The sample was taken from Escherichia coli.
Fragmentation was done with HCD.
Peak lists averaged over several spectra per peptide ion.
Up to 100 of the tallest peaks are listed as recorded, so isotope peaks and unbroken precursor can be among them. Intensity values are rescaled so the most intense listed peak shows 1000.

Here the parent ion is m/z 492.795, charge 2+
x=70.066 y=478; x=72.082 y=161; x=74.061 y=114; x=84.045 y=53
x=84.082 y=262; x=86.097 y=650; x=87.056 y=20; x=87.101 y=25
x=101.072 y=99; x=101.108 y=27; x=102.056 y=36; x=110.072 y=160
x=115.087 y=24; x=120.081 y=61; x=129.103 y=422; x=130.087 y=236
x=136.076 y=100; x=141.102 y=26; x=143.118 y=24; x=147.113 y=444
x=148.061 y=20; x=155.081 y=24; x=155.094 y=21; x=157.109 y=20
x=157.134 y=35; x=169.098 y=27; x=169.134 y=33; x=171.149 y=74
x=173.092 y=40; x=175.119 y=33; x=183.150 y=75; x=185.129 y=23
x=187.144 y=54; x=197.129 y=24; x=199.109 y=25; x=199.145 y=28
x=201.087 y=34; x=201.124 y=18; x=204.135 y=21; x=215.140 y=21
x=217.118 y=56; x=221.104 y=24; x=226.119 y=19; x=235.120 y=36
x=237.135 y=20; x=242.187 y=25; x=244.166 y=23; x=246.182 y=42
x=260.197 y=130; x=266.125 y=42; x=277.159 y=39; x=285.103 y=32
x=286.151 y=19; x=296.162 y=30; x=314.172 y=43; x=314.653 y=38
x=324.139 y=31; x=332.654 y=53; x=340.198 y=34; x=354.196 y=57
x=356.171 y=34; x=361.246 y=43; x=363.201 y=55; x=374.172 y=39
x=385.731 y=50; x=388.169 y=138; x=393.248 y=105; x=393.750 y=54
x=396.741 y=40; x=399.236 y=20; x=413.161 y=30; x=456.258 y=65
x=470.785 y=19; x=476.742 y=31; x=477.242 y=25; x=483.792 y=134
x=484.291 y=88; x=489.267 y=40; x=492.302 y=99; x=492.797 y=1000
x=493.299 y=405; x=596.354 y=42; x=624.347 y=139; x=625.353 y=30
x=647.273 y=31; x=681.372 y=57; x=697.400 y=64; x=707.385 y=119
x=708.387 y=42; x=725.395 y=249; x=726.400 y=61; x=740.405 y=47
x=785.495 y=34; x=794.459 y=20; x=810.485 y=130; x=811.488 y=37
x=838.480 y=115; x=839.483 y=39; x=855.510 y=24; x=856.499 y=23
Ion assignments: 147.113 y1, 260.197 y2, 361.246 y3, 286.151 b2, 399.236 b3, 456.258 b4, 277.159 b5++, 624.347 b6, 725.395 b7, 363.201 b7++, 838.480 b8, 129.103 y1-H2O, 130.087 y1-NH3, 242.187 y2-H2O, 707.385 b7-H2O, 354.196 b7-H2O++, 596.354 a6, 697.400 a7, 810.485 a8, 483.792 precursor-H2O++, 492.797 precursor++, 141.102 int. PA-CO, 155.081 int. GP, 169.098 int. PA, 173.092 int. AT, 187.144 int. TL-CO, 197.129 int. TL-H2O, 215.140 int. TL, 226.119 int. GPA, 70.066 imm(P), 74.061 imm(T), 84.045 imm(E-H2O), 84.082 imm(K-NH3), 86.097 imm(L/I), 101.108 imm(K), 102.056 imm(E), 87.101 imm(L/I) isotope, 484.291 precursor-H2O++ isotope, 493.299 precursor++ isotope, 625.353 b6 isotope, 708.387 b7-H2O isotope, 726.400 b7 isotope, 811.488 a8 isotope, 839.483 b8 isotope
Top hit: REIGPATLK
Conf.: 99%
Modifications: none; Elemental formula: C43H77N13O13; Theoretical neutral mass: 983.5764 Da; Intensity explained: 71%; Source protein: ATP-dependent DNA helicase Rep (rep, P09980); Position in protein: 411-419; Organism: Escherichia coli; Order not shown by the fragments: R1-E2